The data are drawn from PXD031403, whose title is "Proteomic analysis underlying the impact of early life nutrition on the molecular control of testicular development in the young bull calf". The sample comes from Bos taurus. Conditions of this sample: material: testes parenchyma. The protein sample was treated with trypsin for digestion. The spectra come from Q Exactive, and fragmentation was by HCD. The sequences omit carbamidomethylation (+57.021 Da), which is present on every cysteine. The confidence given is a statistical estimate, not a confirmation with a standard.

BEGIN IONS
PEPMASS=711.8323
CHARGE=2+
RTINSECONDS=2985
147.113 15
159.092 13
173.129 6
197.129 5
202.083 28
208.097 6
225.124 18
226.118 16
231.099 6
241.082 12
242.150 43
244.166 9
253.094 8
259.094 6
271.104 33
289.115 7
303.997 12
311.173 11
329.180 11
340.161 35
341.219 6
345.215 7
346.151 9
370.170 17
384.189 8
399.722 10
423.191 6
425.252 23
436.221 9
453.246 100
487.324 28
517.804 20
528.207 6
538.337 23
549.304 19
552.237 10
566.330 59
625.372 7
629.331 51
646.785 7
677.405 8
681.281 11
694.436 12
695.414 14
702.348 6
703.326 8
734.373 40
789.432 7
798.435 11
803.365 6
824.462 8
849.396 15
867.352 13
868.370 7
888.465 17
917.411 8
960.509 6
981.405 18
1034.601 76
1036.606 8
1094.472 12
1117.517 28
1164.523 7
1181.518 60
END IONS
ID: IQSLNWEEM[Oxidation]EK, very strong
Cleavages seen: 8 of 10 | Source protein: Proteasome assembly chaperone 2 (PSMG2, Q2NL24) | Precursor neutral mass: 1421.650 Da | Order taken from the database: I1-Q2, M9-E10
What each peak is:
1181.518  y9
242.150  b2
1117.517  y9-64
981.405  y7
225.124  b2-17
147.113  y1
867.352  y6
159.092  immonium W
1094.472  y8
329.180  b3
681.281  y5
311.173  b3-18
552.237  y4
703.326  p-17^2
646.785  y10-17^2
423.191  y3